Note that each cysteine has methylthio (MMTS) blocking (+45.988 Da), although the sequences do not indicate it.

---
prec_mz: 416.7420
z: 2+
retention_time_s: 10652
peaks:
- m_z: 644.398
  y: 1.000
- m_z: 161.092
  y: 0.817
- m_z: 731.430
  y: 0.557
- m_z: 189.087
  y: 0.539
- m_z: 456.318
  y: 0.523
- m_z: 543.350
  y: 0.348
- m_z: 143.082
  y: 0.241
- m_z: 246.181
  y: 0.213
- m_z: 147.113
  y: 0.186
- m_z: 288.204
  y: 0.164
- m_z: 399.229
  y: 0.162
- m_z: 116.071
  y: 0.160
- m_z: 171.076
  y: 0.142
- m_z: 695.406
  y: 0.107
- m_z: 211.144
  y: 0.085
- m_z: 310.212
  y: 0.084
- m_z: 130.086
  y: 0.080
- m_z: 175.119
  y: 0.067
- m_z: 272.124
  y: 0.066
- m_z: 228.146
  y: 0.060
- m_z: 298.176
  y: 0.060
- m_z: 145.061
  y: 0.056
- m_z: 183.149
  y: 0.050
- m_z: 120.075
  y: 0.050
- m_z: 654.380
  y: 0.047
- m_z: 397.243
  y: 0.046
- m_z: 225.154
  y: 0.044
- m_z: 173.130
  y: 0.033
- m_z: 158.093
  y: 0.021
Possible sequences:
#1 TSTSPIVK [0.98]
Modified residues: none | Chemical formula: C36H65N9O13 | Calculated mass: 831.4702 Da | Intensity explained: 80% | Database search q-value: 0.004 | Observed mass: 831.469 Da | Order not fixed by the main ion series: P5-I6
Peak identities: 130.086 = y1-NH3, 147.113 = y1, 161.092 = a2, 171.076 = b2-H2O, 183.149 = int PI-CO, 189.087 = b2, 211.144 = int PI, 246.181 = y2, 272.124 = b3-H2O, 298.176 = int SPI, 310.212 = int PIV, 397.243 = int SPIV, 456.318 = y4, 543.350 = y5, 644.398 = y6, 731.430 = y7

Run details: Enzymatic digestion was performed using trypsin. The measurements were made on LTQ Orbitrap Elite.